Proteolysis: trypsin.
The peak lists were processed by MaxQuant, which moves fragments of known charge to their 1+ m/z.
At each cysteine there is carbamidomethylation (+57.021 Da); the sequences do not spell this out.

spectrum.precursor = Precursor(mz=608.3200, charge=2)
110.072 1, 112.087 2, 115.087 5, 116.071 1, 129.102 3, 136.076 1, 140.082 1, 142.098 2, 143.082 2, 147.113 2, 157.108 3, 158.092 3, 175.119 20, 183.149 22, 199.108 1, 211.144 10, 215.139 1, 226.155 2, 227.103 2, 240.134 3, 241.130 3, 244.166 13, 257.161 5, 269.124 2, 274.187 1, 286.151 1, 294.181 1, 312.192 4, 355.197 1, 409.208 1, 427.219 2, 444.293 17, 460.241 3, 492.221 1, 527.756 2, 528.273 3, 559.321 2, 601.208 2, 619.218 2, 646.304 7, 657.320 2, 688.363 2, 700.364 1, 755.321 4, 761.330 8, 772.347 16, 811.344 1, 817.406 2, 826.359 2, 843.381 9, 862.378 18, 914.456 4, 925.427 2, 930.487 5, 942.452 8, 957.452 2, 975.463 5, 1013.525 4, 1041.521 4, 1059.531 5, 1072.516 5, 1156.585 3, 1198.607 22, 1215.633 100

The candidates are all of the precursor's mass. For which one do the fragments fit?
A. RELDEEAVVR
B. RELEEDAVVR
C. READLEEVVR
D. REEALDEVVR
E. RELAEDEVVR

The answer is B, RELEEDAVVR. Series b and y, matched ions: 12 for A, 16 for B, 8 for C, 8 for D and 10 for E.

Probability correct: 0.99
Peak identities: 112.087 [imm(R-NH3)]; 157.108 [y1-H2O]; 158.092 [y1-NH3]; 175.119 [y1]; 257.161 [y2-NH3]; 269.124 [b2-NH3]; 274.187 [y2]; 286.151 [b2]; 409.208 [y7^2]; 444.293 [y4]; 528.273 [b4]; 559.321 [y5]; 657.320 [b5]; 688.363 [y6]; 755.321 [b6-NH3]; 772.347 [b6]; 817.406 [y7]; 826.359 [b7-NH3]; 843.381 [b7]; 914.456 [a8]; 925.427 [b8-NH3]; 930.487 [y8]; 942.452 [b8]; 1013.525 [a9]; 1041.521 [b9]; 1059.531 [y9]; 1215.633 [parent]